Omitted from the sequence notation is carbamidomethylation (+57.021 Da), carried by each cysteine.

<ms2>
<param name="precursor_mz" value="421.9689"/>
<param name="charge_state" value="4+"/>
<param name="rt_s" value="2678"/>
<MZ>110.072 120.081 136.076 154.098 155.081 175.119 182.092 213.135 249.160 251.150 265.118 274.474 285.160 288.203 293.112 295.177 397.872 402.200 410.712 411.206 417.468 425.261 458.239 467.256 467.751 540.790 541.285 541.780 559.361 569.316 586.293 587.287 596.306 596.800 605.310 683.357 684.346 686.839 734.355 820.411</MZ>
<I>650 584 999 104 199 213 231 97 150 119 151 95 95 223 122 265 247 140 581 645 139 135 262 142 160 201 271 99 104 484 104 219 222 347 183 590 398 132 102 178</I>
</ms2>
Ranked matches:
* QALYQ[+0.9840]FLHNGSHLR: medium
* QALYQFLHN[+0.9840]GSHLR: very low
Taxon: Homo sapiens
Fragment ions (first sequence): 175.12 = y1, 288.20 = y2, 425.26 = y3, 213.14 = y3++, 569.32 = y5, 285.16 = y5++, 683.36 = y6, 820.41 = y7, 410.71 = y7++, 467.26 = y8++, 540.79 = y9++, 605.31 = y10++, 686.84 = y11++, 587.29 = b10++, 402.20 = y7-NH3++, 596.31 = y10-H2O++, 596.80 = y10-NH3++, 182.09 = b2-H2O, 295.18 = b3-H2O, 458.24 = b4-H2O, 734.36 = b6-H2O, 417.47 = parent-H2O++++, 251.15 = internal LH, 265.12 = internal YQ[+0.9840]-CO, 293.11 = internal YQ[+0.9840], 110.07 = Imm-H, 120.08 = Imm-F, 136.08 = Imm-Y

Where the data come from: Sample: Homo sapiens. Proteins were cut into peptides with trypsin. For these spectra the fragmentation method was HCD.